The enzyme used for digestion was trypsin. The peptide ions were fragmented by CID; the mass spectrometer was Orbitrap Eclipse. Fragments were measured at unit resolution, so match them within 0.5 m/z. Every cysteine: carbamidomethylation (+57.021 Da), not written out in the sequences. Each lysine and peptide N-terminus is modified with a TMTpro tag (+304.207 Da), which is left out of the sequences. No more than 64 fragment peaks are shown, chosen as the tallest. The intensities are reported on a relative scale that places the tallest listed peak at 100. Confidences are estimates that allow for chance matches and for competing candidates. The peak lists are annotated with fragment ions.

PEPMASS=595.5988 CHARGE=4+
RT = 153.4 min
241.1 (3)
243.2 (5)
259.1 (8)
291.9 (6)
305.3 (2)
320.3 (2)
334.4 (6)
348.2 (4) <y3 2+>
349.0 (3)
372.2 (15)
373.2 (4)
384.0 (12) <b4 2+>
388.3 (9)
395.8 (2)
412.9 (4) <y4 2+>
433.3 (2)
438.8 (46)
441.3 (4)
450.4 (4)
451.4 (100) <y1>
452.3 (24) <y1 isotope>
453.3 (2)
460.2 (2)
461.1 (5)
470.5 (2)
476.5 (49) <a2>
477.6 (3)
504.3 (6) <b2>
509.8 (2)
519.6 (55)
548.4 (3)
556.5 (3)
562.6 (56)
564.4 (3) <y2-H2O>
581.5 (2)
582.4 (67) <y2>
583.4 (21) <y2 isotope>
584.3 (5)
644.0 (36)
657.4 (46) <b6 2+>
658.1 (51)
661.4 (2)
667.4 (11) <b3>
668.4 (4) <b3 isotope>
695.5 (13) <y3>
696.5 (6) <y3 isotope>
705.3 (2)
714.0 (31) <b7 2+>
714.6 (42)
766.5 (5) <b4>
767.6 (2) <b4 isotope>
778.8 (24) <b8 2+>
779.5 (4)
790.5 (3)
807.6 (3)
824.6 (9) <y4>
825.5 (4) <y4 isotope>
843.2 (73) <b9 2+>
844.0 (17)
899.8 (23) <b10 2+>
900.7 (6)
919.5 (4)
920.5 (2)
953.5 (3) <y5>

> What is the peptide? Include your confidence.
QAYVDKLEELMK (confidence 99%)